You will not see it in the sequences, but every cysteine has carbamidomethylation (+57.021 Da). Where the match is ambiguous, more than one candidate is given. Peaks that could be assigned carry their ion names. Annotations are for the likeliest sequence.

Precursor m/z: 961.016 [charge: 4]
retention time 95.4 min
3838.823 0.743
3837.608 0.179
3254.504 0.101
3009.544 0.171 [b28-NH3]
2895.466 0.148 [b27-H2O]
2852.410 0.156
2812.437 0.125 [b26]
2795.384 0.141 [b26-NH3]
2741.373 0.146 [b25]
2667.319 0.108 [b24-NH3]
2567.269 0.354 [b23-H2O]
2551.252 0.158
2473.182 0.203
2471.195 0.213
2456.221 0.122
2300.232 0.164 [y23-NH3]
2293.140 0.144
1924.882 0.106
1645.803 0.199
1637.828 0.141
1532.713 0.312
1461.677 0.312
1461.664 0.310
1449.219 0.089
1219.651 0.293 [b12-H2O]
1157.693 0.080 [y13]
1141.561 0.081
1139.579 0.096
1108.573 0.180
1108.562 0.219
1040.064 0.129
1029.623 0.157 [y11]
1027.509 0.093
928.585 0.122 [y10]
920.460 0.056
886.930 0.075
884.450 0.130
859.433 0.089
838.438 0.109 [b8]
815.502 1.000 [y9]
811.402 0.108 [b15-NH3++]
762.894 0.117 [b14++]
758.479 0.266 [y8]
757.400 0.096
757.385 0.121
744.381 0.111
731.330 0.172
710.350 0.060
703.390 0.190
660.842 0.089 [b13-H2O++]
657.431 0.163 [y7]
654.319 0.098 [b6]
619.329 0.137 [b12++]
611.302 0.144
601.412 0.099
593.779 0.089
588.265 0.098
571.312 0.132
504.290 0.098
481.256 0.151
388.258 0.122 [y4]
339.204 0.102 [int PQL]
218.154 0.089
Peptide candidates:
1. KNADPQLAQATVTWNQNTNQFTLVGATIGTGVLAVAK (prob. 90%)
Molecular formula: C169H274N48O54; Theoretical neutral mass: 3840.0170 Da; Intensity explained: 41%; Cleavages seen: 12 of 36; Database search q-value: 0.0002; Source protein: Uncharacterized protein (A0A6M4B9K2); Protein positions: 121-157; Neutral mass: 3840.035 Da

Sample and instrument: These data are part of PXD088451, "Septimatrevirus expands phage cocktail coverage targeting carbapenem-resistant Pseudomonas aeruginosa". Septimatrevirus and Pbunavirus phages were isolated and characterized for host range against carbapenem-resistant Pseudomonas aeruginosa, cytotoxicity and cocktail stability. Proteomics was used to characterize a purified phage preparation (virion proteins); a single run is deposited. Cleaved with trypsin. Recorded on timsTOF HT.